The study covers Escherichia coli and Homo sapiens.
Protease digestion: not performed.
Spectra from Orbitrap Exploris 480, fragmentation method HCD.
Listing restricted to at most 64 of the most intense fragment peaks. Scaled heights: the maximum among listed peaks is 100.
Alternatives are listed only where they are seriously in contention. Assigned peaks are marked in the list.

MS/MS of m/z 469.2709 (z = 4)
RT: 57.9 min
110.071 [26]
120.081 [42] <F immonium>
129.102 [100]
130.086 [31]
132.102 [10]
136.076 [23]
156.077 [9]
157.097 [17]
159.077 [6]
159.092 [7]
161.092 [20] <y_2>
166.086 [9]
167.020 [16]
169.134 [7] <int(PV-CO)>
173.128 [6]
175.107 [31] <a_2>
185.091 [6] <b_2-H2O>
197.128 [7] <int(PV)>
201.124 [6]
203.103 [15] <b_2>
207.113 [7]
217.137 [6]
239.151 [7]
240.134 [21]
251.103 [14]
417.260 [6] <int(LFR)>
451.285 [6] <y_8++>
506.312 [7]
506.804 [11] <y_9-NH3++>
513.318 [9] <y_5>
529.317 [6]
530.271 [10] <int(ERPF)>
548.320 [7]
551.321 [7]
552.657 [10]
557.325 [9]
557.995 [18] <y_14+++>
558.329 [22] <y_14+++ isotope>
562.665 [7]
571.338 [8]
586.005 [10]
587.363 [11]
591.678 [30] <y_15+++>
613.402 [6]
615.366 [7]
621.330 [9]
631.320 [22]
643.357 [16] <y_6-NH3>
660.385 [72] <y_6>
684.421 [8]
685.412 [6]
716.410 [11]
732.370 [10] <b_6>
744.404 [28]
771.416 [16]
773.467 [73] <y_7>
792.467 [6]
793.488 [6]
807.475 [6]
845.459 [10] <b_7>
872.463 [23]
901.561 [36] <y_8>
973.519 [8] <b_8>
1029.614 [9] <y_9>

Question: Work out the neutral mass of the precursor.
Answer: From (m/z − 1.00728) × 4 we get 1873.054 Da.

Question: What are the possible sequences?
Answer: TTERPFIQKLFRPVAA (high)

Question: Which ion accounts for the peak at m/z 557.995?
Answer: The peak at m/z 557.995 comes from y_14+++, that is, the last 14 residues (ERPFIQKLFRPVAA), charge 3+.

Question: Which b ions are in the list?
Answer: b2, b6, b7 and b8.